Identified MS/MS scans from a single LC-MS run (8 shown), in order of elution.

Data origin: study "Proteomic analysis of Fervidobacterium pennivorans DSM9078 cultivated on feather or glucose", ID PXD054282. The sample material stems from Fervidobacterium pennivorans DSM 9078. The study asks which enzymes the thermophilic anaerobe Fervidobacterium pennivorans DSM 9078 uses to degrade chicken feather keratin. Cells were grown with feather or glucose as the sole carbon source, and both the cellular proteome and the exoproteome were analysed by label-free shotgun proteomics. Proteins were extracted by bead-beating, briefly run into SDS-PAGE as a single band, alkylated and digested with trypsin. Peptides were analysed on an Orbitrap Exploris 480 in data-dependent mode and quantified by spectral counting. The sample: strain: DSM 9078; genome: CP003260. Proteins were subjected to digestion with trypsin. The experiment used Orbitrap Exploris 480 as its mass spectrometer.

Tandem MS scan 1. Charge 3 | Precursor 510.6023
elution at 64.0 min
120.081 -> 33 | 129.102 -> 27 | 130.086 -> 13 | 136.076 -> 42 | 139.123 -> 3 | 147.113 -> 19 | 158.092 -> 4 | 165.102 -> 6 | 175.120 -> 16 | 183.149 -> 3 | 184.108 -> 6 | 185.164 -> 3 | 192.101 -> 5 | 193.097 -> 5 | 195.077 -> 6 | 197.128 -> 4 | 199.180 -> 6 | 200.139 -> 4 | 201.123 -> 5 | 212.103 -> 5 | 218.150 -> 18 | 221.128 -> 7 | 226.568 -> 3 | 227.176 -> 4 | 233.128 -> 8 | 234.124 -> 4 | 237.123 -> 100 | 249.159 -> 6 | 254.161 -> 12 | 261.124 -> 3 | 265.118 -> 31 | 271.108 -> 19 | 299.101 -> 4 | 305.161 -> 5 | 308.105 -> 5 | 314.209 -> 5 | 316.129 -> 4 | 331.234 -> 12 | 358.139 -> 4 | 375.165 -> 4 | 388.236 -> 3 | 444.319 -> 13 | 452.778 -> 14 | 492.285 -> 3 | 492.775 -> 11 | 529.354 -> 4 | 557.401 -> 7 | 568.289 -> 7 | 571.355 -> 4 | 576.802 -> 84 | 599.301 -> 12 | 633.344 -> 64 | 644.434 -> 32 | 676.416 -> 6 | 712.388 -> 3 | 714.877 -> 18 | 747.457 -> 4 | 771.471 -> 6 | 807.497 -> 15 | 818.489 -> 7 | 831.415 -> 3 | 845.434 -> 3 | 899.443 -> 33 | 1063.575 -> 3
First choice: TYIPRPSMYVFR
Probability: 0.90
Modified residues: none | Matched intensity: 54%
Explained peaks: 120.081 imm F | 136.076 imm Y | 158.092 y1-NH3 | 175.120 y1 | 237.123 a2 | 254.161 internal-PR | 265.118 b2 | 305.161 y2-NH3 | 568.289 y9-NH3++ | 576.802 y9++ | 633.344 y10++ | 714.877 y11++ | 899.443 y7
Another precursor seems to contribute: NPYSILLAK/2 at m/z 509.80, with 147.113 y1 | 212.103 b2 | 218.150 y2 | 331.234 y3 | 375.165 b3 | 444.319 y4 | 557.401 y5 | 644.434 y6 | 807.497 y7

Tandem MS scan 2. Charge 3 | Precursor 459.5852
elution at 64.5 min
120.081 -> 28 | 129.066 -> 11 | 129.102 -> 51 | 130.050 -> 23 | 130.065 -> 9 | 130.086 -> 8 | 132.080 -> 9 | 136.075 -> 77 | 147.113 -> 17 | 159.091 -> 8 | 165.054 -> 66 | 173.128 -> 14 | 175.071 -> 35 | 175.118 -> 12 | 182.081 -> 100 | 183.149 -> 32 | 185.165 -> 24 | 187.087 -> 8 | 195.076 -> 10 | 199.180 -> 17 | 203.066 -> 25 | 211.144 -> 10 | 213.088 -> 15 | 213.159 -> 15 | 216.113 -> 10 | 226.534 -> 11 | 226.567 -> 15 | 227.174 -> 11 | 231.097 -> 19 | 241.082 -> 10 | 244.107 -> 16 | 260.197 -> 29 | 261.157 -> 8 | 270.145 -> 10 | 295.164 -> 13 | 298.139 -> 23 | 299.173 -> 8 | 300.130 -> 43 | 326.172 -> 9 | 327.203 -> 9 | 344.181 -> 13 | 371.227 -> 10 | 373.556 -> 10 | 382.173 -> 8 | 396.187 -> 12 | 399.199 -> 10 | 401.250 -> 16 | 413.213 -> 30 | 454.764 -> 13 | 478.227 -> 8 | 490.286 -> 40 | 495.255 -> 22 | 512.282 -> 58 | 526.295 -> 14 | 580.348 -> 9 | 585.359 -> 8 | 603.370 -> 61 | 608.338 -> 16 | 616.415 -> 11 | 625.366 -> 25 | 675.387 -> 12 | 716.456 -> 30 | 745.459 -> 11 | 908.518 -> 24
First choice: EEPIYESLLKR
Probability: 0.90
Modified residues: none | Matched intensity: 14%
Explained peaks: 136.075 imm Y | 175.118 y1 | 231.097 a2 | 241.082 b2-H2O | 373.556 y9+++ | 454.764 y7++ | 616.415 y5 | 745.459 y6 | 908.518 y7

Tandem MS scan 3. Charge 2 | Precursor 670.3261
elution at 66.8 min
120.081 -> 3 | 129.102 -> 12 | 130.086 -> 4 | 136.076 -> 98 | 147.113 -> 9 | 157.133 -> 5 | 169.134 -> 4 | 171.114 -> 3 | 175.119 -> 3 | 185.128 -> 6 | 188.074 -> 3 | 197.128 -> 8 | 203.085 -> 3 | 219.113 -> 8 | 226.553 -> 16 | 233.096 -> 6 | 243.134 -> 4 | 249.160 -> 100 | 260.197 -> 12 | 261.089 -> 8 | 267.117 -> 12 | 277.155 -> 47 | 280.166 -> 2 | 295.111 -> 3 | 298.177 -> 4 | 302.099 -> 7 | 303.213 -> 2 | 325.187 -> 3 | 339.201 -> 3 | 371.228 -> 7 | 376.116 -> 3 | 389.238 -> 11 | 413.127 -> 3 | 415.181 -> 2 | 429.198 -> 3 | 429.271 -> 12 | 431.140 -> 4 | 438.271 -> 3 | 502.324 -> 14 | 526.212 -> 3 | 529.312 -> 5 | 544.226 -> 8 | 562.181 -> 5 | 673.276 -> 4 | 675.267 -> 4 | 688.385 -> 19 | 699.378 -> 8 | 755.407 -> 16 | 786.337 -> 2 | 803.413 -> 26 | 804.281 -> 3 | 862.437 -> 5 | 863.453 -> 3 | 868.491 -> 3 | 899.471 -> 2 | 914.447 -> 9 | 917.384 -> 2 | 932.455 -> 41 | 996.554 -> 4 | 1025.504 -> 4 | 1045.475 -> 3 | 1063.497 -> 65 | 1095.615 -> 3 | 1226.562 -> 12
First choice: LYMEDGEIELK
Probability: 0.99
Modified residues: none | Matched intensity: 75%
Explained peaks: 129.102 y1-H2O | 130.086 y1-NH3 | 136.076 imm Y | 147.113 y1 | 233.096 internal-ME-CO | 243.134 internal-EI | 249.160 a2 | 260.197 y2 | 261.089 internal-ME | 267.117 internal-YM-CO | 277.155 b2 | 295.111 internal-YM | 302.099 internal-EDG | 371.228 y3-H2O | 376.116 internal-MED | 389.238 y3 | 415.181 internal-DGEI | 429.198 internal-GEIE | 431.140 internal-EDGE | 502.324 y4 | 688.385 y6 | 803.413 y7 | 914.447 y8-H2O | 932.455 y8 | 1063.497 y9 | 1226.562 y10
Another precursor seems to contribute: LAVEMLEKVQIPEPEKR/3 at m/z 670.37, with 175.119 y1 | 185.128 b2 | 303.213 y2 | 529.312 y4 | 755.407 y6 | 868.491 y7 | 1095.615 y9

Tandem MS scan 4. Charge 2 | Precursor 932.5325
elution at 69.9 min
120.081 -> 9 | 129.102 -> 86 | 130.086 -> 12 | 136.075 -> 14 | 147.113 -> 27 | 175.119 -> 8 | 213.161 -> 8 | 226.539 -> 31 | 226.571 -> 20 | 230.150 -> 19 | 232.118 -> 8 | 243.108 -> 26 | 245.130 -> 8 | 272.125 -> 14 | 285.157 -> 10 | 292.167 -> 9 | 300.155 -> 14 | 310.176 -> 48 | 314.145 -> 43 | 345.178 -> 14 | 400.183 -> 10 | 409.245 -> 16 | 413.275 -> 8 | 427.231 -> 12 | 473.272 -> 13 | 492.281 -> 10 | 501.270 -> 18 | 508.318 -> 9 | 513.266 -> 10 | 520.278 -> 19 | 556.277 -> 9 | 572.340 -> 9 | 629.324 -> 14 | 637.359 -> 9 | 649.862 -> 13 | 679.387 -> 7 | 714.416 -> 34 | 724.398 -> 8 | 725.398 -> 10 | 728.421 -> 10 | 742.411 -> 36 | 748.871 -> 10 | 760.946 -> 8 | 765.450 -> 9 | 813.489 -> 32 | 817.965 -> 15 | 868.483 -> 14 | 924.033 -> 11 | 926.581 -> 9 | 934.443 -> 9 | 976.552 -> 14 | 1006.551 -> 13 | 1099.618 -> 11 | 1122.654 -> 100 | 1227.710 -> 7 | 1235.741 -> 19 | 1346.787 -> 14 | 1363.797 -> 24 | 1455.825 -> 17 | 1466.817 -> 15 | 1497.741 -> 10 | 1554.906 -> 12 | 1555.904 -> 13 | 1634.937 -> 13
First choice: TKDGVQLPFLKEVVYK
Probability: 0.99
Modified residues: none | Matched intensity: 64%
Explained peaks: 120.081 imm F | 129.102 y1-H2O | 130.086 y1-NH3 | 136.075 imm Y | 147.113 y1 | 230.150 b2 | 245.130 internal-PF | 272.125 internal-DGV | 285.157 internal-GVQ | 292.167 y2-H2O | 310.176 y2 | 345.178 b3 | 400.183 internal-DGVQ | 409.245 y3 | 473.272 a5 | 501.270 b5 | 508.318 y4 | 629.324 b6 | 637.359 y5 | 714.416 a7 | 724.398 b7-H2O | 728.421 b13++ | 742.411 b7 | 765.450 y6 | 817.965 y14++ | 924.033 parent-NH3++ | 1099.618 b10 | 1122.654 y9 | 1227.710 b11 | 1235.741 y10 | 1346.787 y11-NH3 | 1363.797 y11 | 1455.825 b13 | 1554.906 b14 | 1555.904 b14 M+1 | 1634.937 y14

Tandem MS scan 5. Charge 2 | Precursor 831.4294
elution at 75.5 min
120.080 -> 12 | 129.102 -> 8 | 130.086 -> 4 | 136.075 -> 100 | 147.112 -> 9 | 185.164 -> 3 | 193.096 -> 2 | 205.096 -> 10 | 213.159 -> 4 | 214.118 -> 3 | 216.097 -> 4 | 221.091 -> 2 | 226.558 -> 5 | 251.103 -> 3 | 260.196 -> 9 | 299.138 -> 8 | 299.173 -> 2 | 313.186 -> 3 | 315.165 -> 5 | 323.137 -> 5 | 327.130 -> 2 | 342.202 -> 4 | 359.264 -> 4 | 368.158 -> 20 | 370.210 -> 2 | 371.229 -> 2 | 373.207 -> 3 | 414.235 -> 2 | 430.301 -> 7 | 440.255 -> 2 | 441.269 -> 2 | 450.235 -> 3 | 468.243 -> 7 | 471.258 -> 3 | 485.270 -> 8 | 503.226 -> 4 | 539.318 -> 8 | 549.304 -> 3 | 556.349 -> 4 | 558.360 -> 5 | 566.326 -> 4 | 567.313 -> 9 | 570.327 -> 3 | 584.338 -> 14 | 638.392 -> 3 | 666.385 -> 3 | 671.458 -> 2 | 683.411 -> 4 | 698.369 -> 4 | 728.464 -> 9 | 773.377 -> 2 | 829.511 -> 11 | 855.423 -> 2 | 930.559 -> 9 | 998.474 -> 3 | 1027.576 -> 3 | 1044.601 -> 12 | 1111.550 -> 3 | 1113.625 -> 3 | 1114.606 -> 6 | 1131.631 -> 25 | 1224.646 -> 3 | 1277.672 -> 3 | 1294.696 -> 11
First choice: FGYYSNTTGLQAVLK
Probability: 0.99
Modified residues: none | Matched intensity: 69%
Explained peaks: 120.080 imm F | 129.102 y1-H2O | 130.086 y1-NH3 | 136.075 imm Y | 147.112 y1 | 185.164 internal-VL-CO | 193.096 internal-GY-CO | 205.096 b2 | 213.159 internal-VL | 216.097 internal-NT | 221.091 internal-GY | 251.103 internal-YS | 260.196 y2 | 299.173 internal-GLQ | 313.186 internal-LQA | 359.264 y3 | 368.158 b3 | 370.210 internal-GLQA | 373.207 internal-TTGL | 430.301 y4 | 558.360 y5 | 728.464 y7 | 829.511 y8 | 930.559 y9 | 1027.576 y10-NH3 | 1044.601 y10 | 1113.625 y11-H2O | 1114.606 y11-NH3 | 1131.631 y11 | 1277.672 y12-NH3 | 1294.696 y12

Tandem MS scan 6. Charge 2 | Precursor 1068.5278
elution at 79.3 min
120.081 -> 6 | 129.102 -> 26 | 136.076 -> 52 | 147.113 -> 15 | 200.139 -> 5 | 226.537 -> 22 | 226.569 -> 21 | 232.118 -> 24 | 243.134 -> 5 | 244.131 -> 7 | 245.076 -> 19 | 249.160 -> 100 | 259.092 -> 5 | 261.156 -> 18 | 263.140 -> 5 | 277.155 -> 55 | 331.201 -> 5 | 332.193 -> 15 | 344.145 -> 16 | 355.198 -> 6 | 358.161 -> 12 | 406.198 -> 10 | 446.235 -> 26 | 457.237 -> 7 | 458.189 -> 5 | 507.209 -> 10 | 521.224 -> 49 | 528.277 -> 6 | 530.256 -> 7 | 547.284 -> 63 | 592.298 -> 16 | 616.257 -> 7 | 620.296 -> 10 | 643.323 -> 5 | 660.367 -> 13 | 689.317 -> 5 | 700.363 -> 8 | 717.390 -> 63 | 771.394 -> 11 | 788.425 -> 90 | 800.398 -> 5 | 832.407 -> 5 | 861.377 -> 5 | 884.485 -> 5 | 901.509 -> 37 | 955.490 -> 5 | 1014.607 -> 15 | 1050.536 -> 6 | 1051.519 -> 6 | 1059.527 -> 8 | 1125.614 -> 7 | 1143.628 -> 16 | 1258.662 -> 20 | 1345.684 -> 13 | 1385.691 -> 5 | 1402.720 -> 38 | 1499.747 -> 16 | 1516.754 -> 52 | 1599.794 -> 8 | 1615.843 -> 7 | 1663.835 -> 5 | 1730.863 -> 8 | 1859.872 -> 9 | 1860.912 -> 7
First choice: YIEDVNGSDELIAGITNANK
Probability: 0.99
Modified residues: none | Matched intensity: 83%
Explained peaks: 129.102 y1-H2O | 136.076 imm Y | 147.113 y1 | 243.134 internal-IE | 244.131 y2-NH3 | 245.076 internal-ED | 249.160 a2 | 261.156 y2 | 277.155 b2 | 332.193 y3 | 344.145 internal-EDV | 358.161 internal-IED | 406.198 b3 | 446.235 y4 | 458.189 internal-EDVN | 521.224 b4 | 530.256 y5-NH3 | 547.284 y5 | 592.298 a5 | 620.296 b5 | 660.367 y6 | 700.363 y7-NH3 | 717.390 y7 | 771.394 y8-NH3 | 788.425 y8 | 884.485 y9-NH3 | 901.509 y9 | 1014.607 y10 | 1059.527 parent-H2O++ | 1125.614 y11-H2O | 1143.628 y11 | 1258.662 y12 | 1345.684 y13 | 1385.691 y14-NH3 | 1402.720 y14 | 1499.747 y15-NH3 | 1516.754 y15 | 1615.843 y16 | 1730.863 y17

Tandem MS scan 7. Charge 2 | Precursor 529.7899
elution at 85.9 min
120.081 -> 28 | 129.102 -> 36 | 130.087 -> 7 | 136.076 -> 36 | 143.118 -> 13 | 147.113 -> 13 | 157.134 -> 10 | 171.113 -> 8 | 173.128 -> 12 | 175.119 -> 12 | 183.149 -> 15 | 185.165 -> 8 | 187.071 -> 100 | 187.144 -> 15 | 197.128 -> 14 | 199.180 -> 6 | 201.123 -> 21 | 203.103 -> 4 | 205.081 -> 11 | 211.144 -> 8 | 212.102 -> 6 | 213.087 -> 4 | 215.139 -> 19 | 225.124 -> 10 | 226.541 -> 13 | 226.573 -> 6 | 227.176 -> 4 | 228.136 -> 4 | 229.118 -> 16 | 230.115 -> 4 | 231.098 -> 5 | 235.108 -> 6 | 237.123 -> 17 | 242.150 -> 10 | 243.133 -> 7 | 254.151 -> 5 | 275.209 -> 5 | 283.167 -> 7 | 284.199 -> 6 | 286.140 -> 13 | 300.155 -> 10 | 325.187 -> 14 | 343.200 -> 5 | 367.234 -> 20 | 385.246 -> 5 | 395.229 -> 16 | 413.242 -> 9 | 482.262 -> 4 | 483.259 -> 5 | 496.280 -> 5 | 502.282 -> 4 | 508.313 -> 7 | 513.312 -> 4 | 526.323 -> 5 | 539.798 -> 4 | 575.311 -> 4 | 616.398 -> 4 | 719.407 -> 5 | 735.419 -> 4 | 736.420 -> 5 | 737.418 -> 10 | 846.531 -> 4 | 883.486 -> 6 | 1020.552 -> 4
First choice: ELGILQTVEG
Probability: 0.99
Modified residues: none | Matched intensity: 32%
Explained peaks: 187.071 y2-H2O | 205.081 y2 | 215.139 a2 | 225.124 b2-H2O | 243.133 b2 | 284.199 internal-LGI | 286.140 y3-H2O | 300.155 b3 | 385.246 a4 | 395.229 b4-H2O | 413.242 b4 | 508.313 b5-H2O | 526.323 b5 | 737.418 b7-H2O

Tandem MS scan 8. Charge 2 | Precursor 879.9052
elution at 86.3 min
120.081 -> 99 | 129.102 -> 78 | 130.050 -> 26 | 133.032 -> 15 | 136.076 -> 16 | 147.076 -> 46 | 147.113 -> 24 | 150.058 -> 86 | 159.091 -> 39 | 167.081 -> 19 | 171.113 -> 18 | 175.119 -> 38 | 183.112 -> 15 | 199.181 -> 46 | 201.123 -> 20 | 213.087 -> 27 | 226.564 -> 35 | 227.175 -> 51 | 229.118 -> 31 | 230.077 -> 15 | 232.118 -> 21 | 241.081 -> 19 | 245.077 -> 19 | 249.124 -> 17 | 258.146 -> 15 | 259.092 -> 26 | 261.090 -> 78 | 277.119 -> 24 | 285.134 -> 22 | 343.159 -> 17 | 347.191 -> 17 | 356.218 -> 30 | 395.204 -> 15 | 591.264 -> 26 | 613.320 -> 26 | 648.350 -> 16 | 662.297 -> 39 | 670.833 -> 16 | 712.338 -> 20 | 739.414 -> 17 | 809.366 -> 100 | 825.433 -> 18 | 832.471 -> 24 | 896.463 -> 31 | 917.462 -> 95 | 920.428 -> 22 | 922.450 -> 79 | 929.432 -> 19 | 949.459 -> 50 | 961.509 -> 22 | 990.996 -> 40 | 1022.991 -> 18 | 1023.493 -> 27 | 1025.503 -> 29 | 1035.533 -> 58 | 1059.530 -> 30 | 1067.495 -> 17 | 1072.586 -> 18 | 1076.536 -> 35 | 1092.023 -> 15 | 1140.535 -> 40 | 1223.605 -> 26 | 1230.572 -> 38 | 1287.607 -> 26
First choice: IGGDEFDEAIM(ox)QYVR
Probability: 0.99
Modified residues: oxidation on M11 | Matched intensity: 23%
Explained peaks: 120.081 imm F | 136.076 imm Y | 171.113 b2 | 175.119 y1 | 343.159 b4 | 648.350 y5-CH4SO | 712.338 y5 | 825.433 y6 | 832.471 y7-CH4SO | 896.463 y7 | 961.509 y8-CH4SO | 1025.503 y8 | 1076.536 y9-CH4SO | 1140.535 y9 | 1223.605 y10-CH4SO | 1287.607 y10